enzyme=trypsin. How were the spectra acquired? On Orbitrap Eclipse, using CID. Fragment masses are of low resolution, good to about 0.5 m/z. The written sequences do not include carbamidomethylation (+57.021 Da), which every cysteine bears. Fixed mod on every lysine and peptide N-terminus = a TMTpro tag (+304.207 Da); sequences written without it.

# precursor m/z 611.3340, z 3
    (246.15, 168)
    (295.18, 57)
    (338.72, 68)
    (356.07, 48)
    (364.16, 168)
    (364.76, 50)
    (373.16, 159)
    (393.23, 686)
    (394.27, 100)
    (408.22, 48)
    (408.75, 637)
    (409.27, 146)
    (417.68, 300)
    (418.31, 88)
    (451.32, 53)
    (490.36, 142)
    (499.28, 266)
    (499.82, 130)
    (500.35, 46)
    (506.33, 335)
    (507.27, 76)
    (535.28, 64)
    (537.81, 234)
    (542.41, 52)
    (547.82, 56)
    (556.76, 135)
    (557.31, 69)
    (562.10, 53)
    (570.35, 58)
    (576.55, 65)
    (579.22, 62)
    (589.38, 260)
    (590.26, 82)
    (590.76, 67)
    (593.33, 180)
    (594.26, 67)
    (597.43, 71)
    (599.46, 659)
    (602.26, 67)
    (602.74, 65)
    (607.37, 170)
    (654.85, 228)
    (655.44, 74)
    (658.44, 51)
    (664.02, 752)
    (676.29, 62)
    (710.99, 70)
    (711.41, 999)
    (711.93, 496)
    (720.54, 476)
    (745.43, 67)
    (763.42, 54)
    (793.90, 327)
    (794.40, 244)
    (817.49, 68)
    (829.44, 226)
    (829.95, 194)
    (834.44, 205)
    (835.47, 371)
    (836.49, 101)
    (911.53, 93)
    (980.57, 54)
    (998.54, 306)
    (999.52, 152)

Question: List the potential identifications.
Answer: GQVSSAYDLTLFAR
How sure: 0.99
Alternative assignments: none in contention

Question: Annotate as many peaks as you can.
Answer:
- y_2, 246.15
- y_3, 393.23
- y_4, 506.33
- y_5, 607.37
- y_7, 835.47
- y_7 2+, 418.31
- y_8, 998.54
- y_9 2+, 535.28
- b_3, 589.38
- b_4, 676.29
- b_5, 763.42
- b_6, 834.44
- b_7 2+, 499.28
- b_8 2+, 556.76
- b_10 2+, 664.02
- b_12 2+, 793.90
- b_13 2+, 829.44
- b_4-H2O, 658.44
- b_5-H2O, 745.43
- b_8-H2O 2+, 547.82
- b_10-H2O 2+, 654.85
- b_11-H2O 2+, 711.41
- b_2 or b_7-H2O 2+, 490.36
- y_6 or b_11 2+, 720.54
- y_3 iso1, 394.27
- y_4 iso1, 507.27
- b_3 iso1, 590.26
- y_7 iso1, 836.49
- y_8 iso1, 999.52

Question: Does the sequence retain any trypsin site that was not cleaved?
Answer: None.

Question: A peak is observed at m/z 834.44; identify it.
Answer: The ion b_6 accounts for m/z 834.44: the first 6 residues (GQVSSA), charge 1+.

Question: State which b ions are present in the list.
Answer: b3, b4, b5, b6, b7, b8, b10, b12 and b13.